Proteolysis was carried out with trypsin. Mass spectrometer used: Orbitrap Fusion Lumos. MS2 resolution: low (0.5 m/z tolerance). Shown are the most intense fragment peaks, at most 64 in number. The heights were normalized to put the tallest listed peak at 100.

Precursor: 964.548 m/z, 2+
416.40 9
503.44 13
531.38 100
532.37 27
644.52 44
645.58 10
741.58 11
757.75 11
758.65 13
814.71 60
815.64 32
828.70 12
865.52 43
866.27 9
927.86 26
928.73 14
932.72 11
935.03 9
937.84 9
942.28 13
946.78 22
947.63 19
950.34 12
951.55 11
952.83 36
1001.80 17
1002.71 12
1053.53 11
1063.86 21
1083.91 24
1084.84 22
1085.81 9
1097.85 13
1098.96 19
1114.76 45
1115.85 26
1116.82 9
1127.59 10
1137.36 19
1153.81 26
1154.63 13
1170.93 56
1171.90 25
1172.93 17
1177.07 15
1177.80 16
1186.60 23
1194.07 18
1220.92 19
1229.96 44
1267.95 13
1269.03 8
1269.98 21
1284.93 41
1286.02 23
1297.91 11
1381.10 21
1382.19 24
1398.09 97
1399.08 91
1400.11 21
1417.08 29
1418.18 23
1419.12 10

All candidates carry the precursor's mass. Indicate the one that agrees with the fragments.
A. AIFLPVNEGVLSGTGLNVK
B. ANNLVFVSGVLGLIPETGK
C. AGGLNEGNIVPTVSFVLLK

ANNLVFVSGVLGLIPETGK, labeled B.

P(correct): 0.99
Peak annotations:
mz,ion
416.40,y4-H2O
531.38,y5
532.37,y5 isotope
644.52,y6
645.58,y6 isotope
741.58,b7-NH3
757.75,y7
758.65,b7
814.71,y8
815.64,y8 isotope
828.70,b8-NH3
927.86,y9
928.73,y9 isotope
1001.80,b10
1002.71,b10 isotope
1083.91,y11
1097.85,b11-NH3
1114.76,b11
1115.85,b11 isotope
1153.81,b12-H2O or y12-NH3
1170.93,y12
1267.95,b13-NH3
1269.03,b13-NH3 isotope
1269.98,y13
1284.93,b13
1286.02,b13 isotope
1381.10,b14-NH3
1398.09,b14
1399.08,b14 isotope
1417.08,y14
1418.18,y14 isotope